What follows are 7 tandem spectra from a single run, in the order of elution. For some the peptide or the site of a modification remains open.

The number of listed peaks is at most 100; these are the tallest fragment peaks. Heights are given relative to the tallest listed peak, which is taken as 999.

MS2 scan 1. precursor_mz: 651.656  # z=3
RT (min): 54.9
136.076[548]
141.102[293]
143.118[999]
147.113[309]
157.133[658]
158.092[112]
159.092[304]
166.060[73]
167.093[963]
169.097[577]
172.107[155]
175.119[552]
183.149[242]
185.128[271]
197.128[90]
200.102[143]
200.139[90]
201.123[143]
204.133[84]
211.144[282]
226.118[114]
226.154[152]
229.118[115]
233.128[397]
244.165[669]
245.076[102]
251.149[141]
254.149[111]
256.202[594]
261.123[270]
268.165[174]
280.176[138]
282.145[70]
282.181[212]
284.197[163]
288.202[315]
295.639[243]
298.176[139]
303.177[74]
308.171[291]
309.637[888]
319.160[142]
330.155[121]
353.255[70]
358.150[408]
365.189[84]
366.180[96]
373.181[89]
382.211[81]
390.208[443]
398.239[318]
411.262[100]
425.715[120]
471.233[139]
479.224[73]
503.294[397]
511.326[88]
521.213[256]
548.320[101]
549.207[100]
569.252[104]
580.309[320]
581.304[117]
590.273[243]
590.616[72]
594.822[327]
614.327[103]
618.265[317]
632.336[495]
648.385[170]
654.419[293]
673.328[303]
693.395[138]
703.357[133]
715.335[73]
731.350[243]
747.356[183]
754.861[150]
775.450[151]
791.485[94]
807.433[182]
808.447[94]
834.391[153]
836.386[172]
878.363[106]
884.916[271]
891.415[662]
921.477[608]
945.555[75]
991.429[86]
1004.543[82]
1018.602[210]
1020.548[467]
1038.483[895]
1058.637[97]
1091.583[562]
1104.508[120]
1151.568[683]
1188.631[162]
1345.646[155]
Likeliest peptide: IAPYYH[Carbamidomethyl]LFGSDELSQR
Assignment confidence: 90%
Lower-ranked matches: none
Calculated mass: 1951.9428 Da
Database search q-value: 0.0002
Order taken from the database: I1-A2
Explained peaks:
Imm-Y	136.076
a2	157.133
y1-NH3	158.092
y1	175.119
b2	185.128
b3	282.181
y2	303.177
y3-NH3	373.181
y3	390.208
internal-YH[Carbamidomethyl]L	471.233
y4	503.294
internal-YYH[Carbamidomethyl]	521.213
y5-H2O	614.327
internal-PYYH[Carbamidomethyl]	618.265
y5	632.336
y11 2+	673.328
internal-PYYH[Carbamidomethyl]L	731.350
y6	747.356
y12 2+	754.861
y7	834.391
y13 2+	836.386
y14 2+	884.916
y8	891.415
y9	1038.483
y10	1151.568
y11	1345.646

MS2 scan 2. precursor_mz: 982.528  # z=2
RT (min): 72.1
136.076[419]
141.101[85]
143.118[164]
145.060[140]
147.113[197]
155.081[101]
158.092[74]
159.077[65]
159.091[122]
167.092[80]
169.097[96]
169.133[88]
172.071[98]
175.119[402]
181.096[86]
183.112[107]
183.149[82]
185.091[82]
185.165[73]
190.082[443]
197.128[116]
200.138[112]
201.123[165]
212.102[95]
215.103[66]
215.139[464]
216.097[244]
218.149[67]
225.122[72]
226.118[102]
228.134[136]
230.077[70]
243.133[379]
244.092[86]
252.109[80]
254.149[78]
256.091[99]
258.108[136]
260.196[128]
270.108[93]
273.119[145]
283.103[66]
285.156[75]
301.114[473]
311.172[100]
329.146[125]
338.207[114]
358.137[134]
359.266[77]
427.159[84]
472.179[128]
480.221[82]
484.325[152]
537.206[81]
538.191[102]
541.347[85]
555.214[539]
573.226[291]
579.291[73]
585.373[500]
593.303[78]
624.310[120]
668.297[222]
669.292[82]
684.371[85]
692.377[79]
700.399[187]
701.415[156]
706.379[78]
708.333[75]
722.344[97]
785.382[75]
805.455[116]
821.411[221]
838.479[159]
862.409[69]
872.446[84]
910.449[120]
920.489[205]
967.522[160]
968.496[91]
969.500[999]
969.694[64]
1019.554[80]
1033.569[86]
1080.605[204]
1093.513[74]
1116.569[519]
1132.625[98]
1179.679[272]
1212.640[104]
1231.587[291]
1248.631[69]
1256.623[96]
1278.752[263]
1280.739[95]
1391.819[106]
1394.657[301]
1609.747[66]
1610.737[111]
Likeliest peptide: [Carbamidomethyl]-DQGNTIVVIEHNLDVIK
Assignment confidence: 75%
Lower-ranked matches: another sequence or form, probability 25%
Explained peaks:
a1	145.060
y1	147.113
y2	260.196
a2	273.119
b2-H2O	283.103
b2	301.114
b3	358.137
y3	359.266
b4	472.179
internal-HNLD	480.221
b5-H2O	555.214
b5	573.226
b6-H2O	668.297
b6-NH3	669.292
y6	701.415
b7	785.382
y7	838.479
y8	967.522
y9	1080.605
y10	1179.679
y11	1278.752
y12	1391.819

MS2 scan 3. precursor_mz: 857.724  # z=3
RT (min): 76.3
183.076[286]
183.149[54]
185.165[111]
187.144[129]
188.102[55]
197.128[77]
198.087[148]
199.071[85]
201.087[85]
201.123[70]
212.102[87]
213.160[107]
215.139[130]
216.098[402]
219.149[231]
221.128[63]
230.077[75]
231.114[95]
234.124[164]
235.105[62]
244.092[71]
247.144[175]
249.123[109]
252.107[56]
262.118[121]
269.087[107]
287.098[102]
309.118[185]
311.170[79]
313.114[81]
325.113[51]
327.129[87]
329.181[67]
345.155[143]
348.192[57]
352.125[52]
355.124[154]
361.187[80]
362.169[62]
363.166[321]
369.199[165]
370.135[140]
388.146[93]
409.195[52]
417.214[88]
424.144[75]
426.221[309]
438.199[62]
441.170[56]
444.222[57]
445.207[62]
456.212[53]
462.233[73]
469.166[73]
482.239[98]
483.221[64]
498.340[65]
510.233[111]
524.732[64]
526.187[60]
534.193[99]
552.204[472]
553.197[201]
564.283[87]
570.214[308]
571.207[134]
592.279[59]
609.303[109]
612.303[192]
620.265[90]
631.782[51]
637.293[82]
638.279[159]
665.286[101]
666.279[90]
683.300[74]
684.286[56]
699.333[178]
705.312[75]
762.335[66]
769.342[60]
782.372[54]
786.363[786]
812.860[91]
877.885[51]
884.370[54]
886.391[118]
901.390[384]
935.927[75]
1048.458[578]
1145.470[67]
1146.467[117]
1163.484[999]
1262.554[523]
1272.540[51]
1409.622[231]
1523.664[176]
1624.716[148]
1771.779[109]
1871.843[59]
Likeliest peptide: EAGDNTIVFTNFVDFDSSWGH[Carbamidomethyl]R
Assignment confidence: 75%
Lower-ranked matches: another sequence or form, probability 25%
Explained peaks:
b2-H2O	183.076
internal-IV-CO	185.165
internal-TI-CO	187.144
internal-NT-CO	188.102
internal-TI-H2O	197.128
internal-NT-H2O	198.087
b2	201.087
internal-IV	213.160
internal-TI	215.139
internal-NT	216.098
internal-VF-CO	219.149
internal-FT-CO	221.128
internal-DN	230.077
internal-FT-H2O	231.114
internal-NF-CO	234.124
internal-AGD	244.092
internal-VF	247.144
internal-FT	249.123
internal-GH[Carbamidomethyl]	252.107
internal-NF	262.118
internal-GDN	287.098
internal-NTI-H2O	311.170
internal-NTI	329.181
internal-FTN-H2O	345.155
internal-VFT	348.192
b4-H2O	355.124
internal-NFV	361.187
internal-FVD	362.169
internal-FTN	363.166
y2	369.199
internal-GDNT	388.146
y3-NH3	409.195
y3	426.221
internal-VFTN	462.233
b5-H2O	469.166
internal-FTNF	510.233
y8 2+	524.732
b6-H2O	570.214
y4	612.303
y10 2+	631.782
b7-H2O	683.300
b7-NH3	684.286
y5	699.333
y11 2+	705.312
y12 2+	762.335
y6-NH3	769.342
b8-H2O	782.372
y6	786.363
y13 2+	812.860
y14-NH3 2+	877.885
y7-NH3	884.370
y14 2+	886.391
y7	901.390
y15 2+	935.927
y8	1048.458
y9-H2O	1145.470
y9-NH3	1146.467
y9	1163.484
y10	1262.554
y11	1409.622
y12	1523.664
y13	1624.716
y14	1771.779

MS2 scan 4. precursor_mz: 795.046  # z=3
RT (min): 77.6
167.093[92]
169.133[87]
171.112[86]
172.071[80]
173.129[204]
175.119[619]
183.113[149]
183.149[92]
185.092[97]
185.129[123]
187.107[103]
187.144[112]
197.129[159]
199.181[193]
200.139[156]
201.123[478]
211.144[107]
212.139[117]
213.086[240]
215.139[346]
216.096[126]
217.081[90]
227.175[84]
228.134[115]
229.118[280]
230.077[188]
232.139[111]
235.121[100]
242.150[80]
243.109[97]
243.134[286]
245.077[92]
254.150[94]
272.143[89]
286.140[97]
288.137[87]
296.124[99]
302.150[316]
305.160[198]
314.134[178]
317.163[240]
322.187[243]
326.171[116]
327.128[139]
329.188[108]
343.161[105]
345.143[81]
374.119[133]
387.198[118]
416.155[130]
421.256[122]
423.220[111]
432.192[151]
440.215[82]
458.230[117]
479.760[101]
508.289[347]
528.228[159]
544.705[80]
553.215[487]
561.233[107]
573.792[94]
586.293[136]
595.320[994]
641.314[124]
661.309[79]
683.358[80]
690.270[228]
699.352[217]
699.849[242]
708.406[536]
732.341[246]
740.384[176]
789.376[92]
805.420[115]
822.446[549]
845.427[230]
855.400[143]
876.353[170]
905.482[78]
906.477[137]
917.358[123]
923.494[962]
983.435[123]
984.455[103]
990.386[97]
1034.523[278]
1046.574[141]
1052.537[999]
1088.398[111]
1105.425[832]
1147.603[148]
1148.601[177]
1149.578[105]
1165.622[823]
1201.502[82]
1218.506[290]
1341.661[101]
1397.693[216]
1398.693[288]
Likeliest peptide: [Carbamidomethyl]-MKDEEWNDIIETNLSSVFR
Assignment confidence: 60%
Lower-ranked matches: MK[Carbamidomethyl]DEEWNDIIETNLSSVFR, probability 10%; another sequence or form, probability 30%
Explained peaks (top candidate):
internal-LS-CO	173.129
y1	175.119
internal-LS-H2O	183.113
internal-SV	187.107
internal-II-CO	199.181
internal-NL-CO	200.139
internal-LS	201.123
internal-IE-CO	215.139
internal-TN	216.096
internal-DE-CO	217.081
internal-II	227.175
internal-NL	228.134
internal-DI	229.118
internal-ND	230.077
internal-IE	243.134
internal-DE	245.077
y2-NH3	305.160
b2	317.163
y2	322.187
internal-ETN-H2O	327.128
internal-NDI	343.161
internal-ETN	345.143
internal-DEE	374.119
internal-WND	416.155
y3	421.256
b3	432.192
y4	508.289
b8-NH3 2+	544.705
b8 2+	553.215
b4	561.233
y5	595.320
b5	690.270
y6	708.406
precursor-NH3 3+	789.376
y7-NH3	805.420
y7	822.446
b6	876.353
y8-H2O	905.482
y8-NH3	906.477
y8	923.494
y9-H2O	1034.523
y9	1052.537
b8-NH3	1088.398
b8	1105.425
y10-H2O	1147.603
y10-NH3	1148.601
y10	1165.622
b9	1218.506

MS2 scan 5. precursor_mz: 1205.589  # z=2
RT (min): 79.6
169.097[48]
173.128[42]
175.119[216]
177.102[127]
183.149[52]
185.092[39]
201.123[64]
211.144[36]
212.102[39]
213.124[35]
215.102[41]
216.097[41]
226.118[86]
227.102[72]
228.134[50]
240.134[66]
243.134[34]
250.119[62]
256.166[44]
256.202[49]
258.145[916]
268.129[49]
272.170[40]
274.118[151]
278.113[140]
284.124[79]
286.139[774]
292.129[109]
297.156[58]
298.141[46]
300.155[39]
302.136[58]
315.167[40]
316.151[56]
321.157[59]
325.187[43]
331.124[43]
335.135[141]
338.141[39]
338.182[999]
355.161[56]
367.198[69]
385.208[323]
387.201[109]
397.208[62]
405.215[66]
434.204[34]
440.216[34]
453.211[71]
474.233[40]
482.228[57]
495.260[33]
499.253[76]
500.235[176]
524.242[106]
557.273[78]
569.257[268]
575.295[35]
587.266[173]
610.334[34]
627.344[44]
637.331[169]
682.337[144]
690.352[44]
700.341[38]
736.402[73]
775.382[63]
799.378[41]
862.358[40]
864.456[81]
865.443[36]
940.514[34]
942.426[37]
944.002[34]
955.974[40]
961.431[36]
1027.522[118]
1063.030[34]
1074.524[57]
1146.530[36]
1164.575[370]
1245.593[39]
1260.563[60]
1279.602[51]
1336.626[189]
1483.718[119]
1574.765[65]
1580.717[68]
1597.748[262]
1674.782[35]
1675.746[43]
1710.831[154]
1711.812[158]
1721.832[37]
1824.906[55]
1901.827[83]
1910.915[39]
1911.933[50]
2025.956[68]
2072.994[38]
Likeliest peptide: [Carbamidomethyl]-DLVDSLINFGDHYQVLADYR
Assignment confidence: 55%
Lower-ranked matches: D[Carbamidomethyl]LVDSLINFGDHYQVLADYR, probability 10%; another sequence or form, probability 35%
Explained peaks (top candidate):
internal-SL-CO	173.128
y1	175.119
internal-SL	201.123
internal-VD	215.102
internal-IN	228.134
a2	258.145
b2-H2O	268.129
internal-VDS-H2O	284.124
b2	286.139
internal-YQ	292.129
internal-DSL-H2O	298.141
internal-LAD	300.155
internal-VDS	302.136
internal-DSL	316.151
y2-NH3	321.157
y2	338.182
b3-H2O	367.198
b3	385.208
y3	453.211
b4-H2O	482.228
b4	500.235
y4	524.242
b5-H2O	569.257
b5	587.266
y5	637.331
b6-H2O	682.337
b6	700.341
y6	736.402
y13 2+	799.378
y7	864.456
y16 2+	955.974
y8	1027.522
y18 2+	1063.030
y9	1164.575
y10	1279.602
y11	1336.626
y12	1483.718
y13-NH3	1580.717
y13	1597.748
b14	1674.782
y14	1710.831
y16	1910.915
y16 iso1	1911.933
y17	2025.956
b18	2072.994

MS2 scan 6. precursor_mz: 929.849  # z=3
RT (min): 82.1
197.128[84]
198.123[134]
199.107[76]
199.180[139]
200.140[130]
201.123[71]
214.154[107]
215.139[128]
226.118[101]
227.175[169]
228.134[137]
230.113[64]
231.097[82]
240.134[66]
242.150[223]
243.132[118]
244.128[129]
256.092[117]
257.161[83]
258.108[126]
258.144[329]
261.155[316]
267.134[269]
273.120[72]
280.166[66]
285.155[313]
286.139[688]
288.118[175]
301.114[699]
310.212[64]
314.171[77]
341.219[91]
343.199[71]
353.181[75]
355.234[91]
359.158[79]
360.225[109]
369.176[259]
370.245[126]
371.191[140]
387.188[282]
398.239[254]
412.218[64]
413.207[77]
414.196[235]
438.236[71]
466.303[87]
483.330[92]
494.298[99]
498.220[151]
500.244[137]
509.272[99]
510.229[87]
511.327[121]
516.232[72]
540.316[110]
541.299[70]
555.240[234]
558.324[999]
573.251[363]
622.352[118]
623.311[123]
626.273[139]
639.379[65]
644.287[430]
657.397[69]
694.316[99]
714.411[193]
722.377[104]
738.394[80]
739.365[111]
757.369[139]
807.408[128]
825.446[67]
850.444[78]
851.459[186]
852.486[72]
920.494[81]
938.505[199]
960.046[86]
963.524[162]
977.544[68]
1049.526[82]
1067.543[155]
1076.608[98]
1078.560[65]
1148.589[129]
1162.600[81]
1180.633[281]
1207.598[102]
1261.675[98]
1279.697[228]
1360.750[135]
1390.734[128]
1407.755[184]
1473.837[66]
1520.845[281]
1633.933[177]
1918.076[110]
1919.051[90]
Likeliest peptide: [Carbamidomethyl]-IDTEGALLGNIILQVLESHGVPTVNK
Assignment confidence: 75%
Lower-ranked matches: another sequence or form, probability 25%
Explained peaks:
internal-VP	197.128
internal-PT	199.107
internal-LL-CO	199.180
internal-NI-CO	200.140
internal-TV	201.123
internal-LQ-CO	214.154
internal-LE-CO	215.139
internal-LL	227.175
internal-NI	228.134
internal-TE	231.097
internal-LQ	242.150
internal-LE	243.132
y2-NH3	244.128
internal-EGA	258.108
a2	258.144
y2	261.155
internal-LGN	285.155
b2	286.139
internal-TEG	288.118
internal-NII	341.219
y3-NH3	343.199
internal-ILQ	355.234
internal-TEGA	359.158
y3	360.225
b3-H2O	369.176
internal-EGAL	371.191
b3	387.188
internal-LLGN	398.239
internal-PTVN	412.218
b4-H2O	498.220
b4	516.232
y5-H2O	540.316
y5-NH3	541.299
b5-H2O	555.240
y5	558.324
b5	573.251
b6-H2O	626.273
y6-H2O	639.379
b6	644.287
y6	657.397
y7	714.411
b7-H2O	739.365
b7	757.369
y9-H2O	920.494
y9	938.505
y10-H2O	1049.526
y10	1067.543
y11	1180.633
y12-H2O	1261.675
y12	1279.697
y13-NH3	1390.734
y13	1407.755
y14	1520.845
y15	1633.933
y18	1918.076
b18-H2O	1919.051

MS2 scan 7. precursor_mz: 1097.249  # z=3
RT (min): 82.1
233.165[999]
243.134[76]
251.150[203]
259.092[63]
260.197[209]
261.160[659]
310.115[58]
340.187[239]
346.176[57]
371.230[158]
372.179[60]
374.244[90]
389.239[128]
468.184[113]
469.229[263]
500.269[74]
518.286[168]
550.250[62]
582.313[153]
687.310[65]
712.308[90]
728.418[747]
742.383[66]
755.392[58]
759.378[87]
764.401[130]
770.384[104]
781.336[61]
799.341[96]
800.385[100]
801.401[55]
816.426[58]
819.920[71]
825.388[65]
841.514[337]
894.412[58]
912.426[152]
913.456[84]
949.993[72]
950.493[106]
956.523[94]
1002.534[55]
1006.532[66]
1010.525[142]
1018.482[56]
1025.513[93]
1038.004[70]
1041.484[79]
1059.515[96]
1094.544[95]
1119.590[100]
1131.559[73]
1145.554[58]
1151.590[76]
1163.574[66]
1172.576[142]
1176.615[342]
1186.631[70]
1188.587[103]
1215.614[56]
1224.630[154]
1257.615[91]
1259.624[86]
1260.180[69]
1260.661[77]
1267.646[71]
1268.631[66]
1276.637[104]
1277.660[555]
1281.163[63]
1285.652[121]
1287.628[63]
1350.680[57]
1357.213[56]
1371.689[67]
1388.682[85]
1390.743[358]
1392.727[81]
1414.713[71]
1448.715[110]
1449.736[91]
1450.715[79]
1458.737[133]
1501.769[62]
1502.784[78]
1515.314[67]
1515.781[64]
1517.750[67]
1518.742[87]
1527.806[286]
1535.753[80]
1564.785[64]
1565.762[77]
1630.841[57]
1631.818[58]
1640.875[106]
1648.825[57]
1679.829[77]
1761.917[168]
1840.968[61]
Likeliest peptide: FILSN[Deamidated]GHASMLLYSLLHLTGYDLPLEELK isolated at M+1
Assignment confidence: 90%
Lower-ranked matches: none
Calculated mass: 3287.7152 Da
Order taken from the database: F1-I2, G6-H7, A8-L11, P24-L25, L28-K29
Explained peaks:
a2	233.165
internal-LE	243.134
internal-LH	251.150
internal-EE	259.092
y2	260.197
b2	261.160
internal-N[Deamidated]GH	310.115
internal-PLE	340.187
y3-H2O	371.230
b3	374.244
y3	389.239
internal-PLEE	469.229
y4-H2O	500.269
y4	518.286
internal-PLEEL	582.313
y6	728.418
a7	742.383
y13-H2O 2+	755.392
b14-H2O 2+	759.378
y13 2+	764.401
b7	770.384
y7	841.514
b17 2+	949.993
b17 2+ iso1	950.493
y8	956.523
y17 2+	1002.534
b18 2+	1006.532
b10-H2O	1041.484
y9	1119.590
b11	1172.576
y10	1176.615
b22-H2O 2+	1215.614
b22 2+	1224.630
y22 2+	1260.180
b12-H2O	1267.646
b12-NH3	1268.631
y11	1277.660
b23 2+	1281.163
b12	1285.652
y24 2+	1357.213
y12	1390.743
y25 2+	1414.713
b13	1448.715
y26-NH3 2+	1449.736
b14-H2O	1517.750
b14-NH3	1518.742
y13	1527.806
b14	1535.753
b15-H2O	1630.841
b15-NH3	1631.818
y14	1640.875
b15	1648.825
b16	1761.917

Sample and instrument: Species sampled: Escherichia coli. Cleavage enzyme: trypsin. How were the spectra acquired? On Q Exactive, using HCD.